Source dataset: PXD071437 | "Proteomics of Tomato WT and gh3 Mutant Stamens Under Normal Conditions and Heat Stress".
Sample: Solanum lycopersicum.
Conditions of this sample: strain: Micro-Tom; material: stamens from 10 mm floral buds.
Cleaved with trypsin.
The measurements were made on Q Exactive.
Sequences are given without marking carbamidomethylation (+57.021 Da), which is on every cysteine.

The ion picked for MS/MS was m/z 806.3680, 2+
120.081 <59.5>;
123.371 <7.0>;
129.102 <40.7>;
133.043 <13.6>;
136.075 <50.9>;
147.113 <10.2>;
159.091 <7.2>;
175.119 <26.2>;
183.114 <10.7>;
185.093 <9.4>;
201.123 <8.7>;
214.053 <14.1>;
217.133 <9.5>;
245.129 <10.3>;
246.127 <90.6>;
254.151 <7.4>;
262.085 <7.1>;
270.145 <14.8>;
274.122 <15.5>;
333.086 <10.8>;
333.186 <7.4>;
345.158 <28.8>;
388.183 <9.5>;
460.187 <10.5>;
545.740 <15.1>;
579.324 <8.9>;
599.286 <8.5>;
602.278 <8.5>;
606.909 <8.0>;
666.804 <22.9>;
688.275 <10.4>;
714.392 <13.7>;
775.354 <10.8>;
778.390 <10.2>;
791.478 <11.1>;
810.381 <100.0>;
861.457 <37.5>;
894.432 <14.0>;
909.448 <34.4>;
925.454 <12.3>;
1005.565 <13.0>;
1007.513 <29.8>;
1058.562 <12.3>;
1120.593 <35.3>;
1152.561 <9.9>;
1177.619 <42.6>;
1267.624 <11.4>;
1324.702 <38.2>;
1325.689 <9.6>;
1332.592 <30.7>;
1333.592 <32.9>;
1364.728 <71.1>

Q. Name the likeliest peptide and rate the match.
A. {"CLADGWVPNFSSMK": "99%"}

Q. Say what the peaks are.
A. 810.381 y7, 246.127 a2, 120.081 imm(F), 129.102 y1-H2O, 909.448 y8, 345.158 b3, 274.122 b2, 133.043 a1, 460.187 b4, 147.113 y1, 1152.561 y10, 599.286 y5, 159.091 imm(W)

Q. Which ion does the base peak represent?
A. The m/z 810.381 peak is y7, meaning the last 7 residues (PNFSSMK), charge 1+.